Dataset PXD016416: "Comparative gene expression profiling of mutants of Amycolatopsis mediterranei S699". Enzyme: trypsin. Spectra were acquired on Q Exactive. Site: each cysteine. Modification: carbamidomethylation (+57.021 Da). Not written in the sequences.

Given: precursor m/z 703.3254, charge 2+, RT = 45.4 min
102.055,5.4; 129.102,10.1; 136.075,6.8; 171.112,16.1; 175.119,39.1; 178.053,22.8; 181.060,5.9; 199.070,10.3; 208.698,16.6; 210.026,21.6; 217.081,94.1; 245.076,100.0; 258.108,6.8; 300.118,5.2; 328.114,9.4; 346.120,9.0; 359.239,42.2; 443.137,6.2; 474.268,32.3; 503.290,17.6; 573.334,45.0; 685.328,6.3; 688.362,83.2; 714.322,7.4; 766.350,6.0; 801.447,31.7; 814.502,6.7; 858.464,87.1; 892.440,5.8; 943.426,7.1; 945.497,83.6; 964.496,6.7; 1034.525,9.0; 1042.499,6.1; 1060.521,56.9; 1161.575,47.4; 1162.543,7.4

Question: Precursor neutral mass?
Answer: Neutral mass: 1404.636 Da; formula: (m/z − 1.00728) × 2.

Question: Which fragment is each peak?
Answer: 175.119: y1 +R, 359.239: y3 +AL, 474.268: y4 +D, 573.334: y5 +V, 688.362: y6 +D, 801.447: y7 +L, 858.464: y8 +G, 945.497: y9 +S, 1060.521: y10 +D, 1161.575: y11 +T, 245.076: b2 +DE, 346.120: b3 +T, 328.114: b3-H2O, 443.137: b4-H2O, 217.081: a2, 171.112: int. GL, 102.055: immonium E

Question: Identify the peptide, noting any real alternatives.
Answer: DETDSGLDVDALR
Confidence: high

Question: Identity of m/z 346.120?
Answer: What appears at m/z 346.120 is b3, namely the first 3 residues (DET), charge 1+.